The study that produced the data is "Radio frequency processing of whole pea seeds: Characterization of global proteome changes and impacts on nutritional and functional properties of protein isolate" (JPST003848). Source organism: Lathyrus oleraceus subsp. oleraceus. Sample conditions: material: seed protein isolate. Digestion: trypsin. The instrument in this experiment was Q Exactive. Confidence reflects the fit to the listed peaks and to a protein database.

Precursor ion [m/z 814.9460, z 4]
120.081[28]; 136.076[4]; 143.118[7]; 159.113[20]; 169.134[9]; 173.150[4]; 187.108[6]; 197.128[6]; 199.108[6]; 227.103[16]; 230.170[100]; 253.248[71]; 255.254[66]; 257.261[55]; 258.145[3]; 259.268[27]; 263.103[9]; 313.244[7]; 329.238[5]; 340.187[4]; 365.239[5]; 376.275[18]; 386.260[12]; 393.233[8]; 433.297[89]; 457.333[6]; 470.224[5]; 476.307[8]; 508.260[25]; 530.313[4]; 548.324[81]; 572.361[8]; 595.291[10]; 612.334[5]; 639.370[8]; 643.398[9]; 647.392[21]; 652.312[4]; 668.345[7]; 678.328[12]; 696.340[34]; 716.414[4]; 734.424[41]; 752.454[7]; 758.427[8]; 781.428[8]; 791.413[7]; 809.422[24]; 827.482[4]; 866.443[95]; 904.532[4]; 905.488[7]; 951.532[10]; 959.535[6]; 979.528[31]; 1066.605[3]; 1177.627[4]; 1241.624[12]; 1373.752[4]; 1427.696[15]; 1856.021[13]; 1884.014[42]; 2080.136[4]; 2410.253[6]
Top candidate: [+229.1629]-YDSTLGIFDADVK[+229.1629]PVGTDGISVDGK[+229.1629]
ID confidence: 0.99
Formula: C137[13C]12H237N30[15N]3O47; Precursor mass error: +2.0 ppm; Intensity explained: 71%; Bonds covered: 18 of 24; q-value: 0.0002; Order not shown by the fragments: F8-D9, A10-D11, V12-K13, P14-V15, G16-D18
Explained peaks:
imm F	120.081
imm Y	136.076
SV-CO internal	159.113
PV-CO internal	169.134
SV internal	187.108
PV internal	197.128
whole tag	230.170
VGT internal	258.145
FD internal	263.103
a1	365.239
y1	376.275
b1	393.233
y2	433.297
VK[+229.1629] internal	457.333
PVGTD internal	470.224
b2	508.260
y3-H2O	530.313
y3	548.324
DVK[+229.1629] internal	572.361
b3	595.291
ADVK[+229.1629] internal	643.398
y4	647.392
a4	668.345
b4-H2O	678.328
b4	696.340
y5-H2O	716.414
y5	734.424
a5	781.428
b5-H2O	791.413
b5	809.422
b6	866.443
y7	904.532
a7	951.532
b7	979.528
y10	1177.627
b9	1241.624
y12	1373.752
b11	1427.696
a13	1856.021
b13	1884.014
b15	2080.136
b19	2410.253